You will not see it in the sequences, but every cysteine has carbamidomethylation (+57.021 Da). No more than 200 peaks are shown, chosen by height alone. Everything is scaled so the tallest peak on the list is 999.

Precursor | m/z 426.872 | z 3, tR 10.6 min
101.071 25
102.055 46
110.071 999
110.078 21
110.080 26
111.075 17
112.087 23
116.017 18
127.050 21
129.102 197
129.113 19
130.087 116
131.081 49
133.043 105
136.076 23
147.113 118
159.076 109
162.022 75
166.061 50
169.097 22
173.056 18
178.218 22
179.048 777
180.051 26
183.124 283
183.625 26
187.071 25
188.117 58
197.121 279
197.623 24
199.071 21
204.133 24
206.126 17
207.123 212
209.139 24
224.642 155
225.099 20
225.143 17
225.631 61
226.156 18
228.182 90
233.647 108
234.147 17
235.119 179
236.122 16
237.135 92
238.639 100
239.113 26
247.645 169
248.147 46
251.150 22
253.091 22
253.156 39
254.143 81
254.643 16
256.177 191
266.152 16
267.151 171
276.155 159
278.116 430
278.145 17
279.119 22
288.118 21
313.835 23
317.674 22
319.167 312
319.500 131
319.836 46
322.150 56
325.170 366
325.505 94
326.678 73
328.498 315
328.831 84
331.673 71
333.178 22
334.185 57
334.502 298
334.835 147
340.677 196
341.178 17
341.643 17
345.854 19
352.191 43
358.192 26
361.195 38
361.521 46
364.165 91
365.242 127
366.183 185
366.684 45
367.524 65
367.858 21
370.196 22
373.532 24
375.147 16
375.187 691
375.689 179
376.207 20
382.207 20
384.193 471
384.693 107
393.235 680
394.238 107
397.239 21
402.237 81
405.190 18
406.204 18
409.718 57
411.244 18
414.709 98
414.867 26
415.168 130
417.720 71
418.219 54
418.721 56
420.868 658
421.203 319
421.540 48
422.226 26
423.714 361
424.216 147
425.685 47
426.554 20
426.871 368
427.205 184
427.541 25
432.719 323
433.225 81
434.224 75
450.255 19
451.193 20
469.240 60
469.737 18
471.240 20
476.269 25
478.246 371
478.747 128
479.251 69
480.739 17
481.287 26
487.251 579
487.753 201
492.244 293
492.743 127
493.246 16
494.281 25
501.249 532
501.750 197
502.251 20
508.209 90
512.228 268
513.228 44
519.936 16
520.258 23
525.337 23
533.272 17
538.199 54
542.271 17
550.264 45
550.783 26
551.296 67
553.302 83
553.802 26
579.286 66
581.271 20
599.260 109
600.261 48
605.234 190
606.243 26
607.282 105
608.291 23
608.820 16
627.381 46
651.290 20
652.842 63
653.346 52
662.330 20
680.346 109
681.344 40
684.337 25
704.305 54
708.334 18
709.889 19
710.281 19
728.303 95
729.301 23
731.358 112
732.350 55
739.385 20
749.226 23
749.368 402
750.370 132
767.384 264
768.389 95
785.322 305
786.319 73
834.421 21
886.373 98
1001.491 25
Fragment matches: y_1 at 179.048, y_2 at 278.116, y_4 at 512.228, y_5 at 599.260, y_6 at 728.303, y_7 at 785.322, y_8 at 886.373, b_2 at 256.177, b_3 at 393.235, b_3²⁺ at 197.121, b_4 at 494.281, b_4²⁺ at 247.645, b_5²⁺ at 276.155, b_6 at 680.346, b_6²⁺ at 340.677, b_7 at 767.384, b_7²⁺ at 384.193, b_8²⁺ at 432.719, b_9 at 1001.491, b_9²⁺ at 501.249, b_10²⁺ at 550.783, b_3-NH3 at 376.207, b_3-H2O²⁺ at 188.117, b_4-H2O at 476.269, b_4-H2O²⁺ at 238.639, b_5-H2O²⁺ at 267.151, b_6-H2O at 662.330, b_6-H2O²⁺ at 331.673, b_7-H2O at 749.368, b_7-H2O²⁺ at 375.187, b_8-H2O²⁺ at 423.714, b_9-H2O²⁺ at 492.244, b_10-NH3²⁺ at 542.271, a_1 at 129.113, a_2 at 228.182, a_3 at 365.242, a_7 at 739.385, p-H2O³⁺ at 420.868, p³⁺ at 426.871, int(TG-CO) at 131.081, int(TG) at 159.076, int(GE) at 187.071, int(PH-CO) at 207.123, int(VH-CO) at 209.139, int(PH) at 235.119, int(VH) at 237.135, int(HT) at 239.113, int(TGE) at 288.118, int(SPH) at 322.150, int(PHV) at 334.185, int(TGES) at 375.147, int(ESPH) at 451.193, immonium E at 102.055, immonium H at 110.071, immonium R-NH3 at 112.087, immonium C(cam) at 133.043, immonium H iso1 at 111.075, y_1 iso1 at 180.051, b_3²⁺ iso1 at 197.623, int(PH) iso1 at 236.122, b_4²⁺ iso1 at 248.147, y_2 iso1 at 279.119, b_6²⁺ iso1 at 341.178, b_7-H2O²⁺ iso1 at 375.689, b_7²⁺ iso1 at 384.693, b_3 iso1 at 394.238, p-H2O³⁺ iso1 at 421.203, p-H2O³⁺ iso2 at 421.540, b_8-H2O²⁺ iso1 at 424.216, p³⁺ iso1 at 427.205, p³⁺ iso2 at 427.541, b_8²⁺ iso1 at 433.225, b_9-H2O²⁺ iso1 at 492.743, b_9-H2O²⁺ iso2 at 493.246, b_9²⁺ iso1 at 501.750, b_9²⁺ iso2 at 502.251, y_4 iso1 at 513.228, y_5 iso1 at 600.261, b_6 iso1 at 681.344, y_6 iso1 at 729.301, b_7-H2O iso1 at 750.370, b_7 iso1 at 768.389, y_7 iso1 at 786.319
Call: RVHTGESPHVC, 99%
Modifications: only the fixed ones
Molecular formula: C52H83N19O17S
Intensity explained: 62%
Termini: one end was not made by the enzyme
Order not fixed by the main ion series: R1-V2

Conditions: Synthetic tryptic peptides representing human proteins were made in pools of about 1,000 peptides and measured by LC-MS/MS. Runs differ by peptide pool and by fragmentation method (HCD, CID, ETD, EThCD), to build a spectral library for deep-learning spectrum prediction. Sample details: run type: standard; material: synthetic tryptic peptide pool. Fragmentation: HCD; instrument: Orbitrap Fusion ETD. Material: synthetic peptides.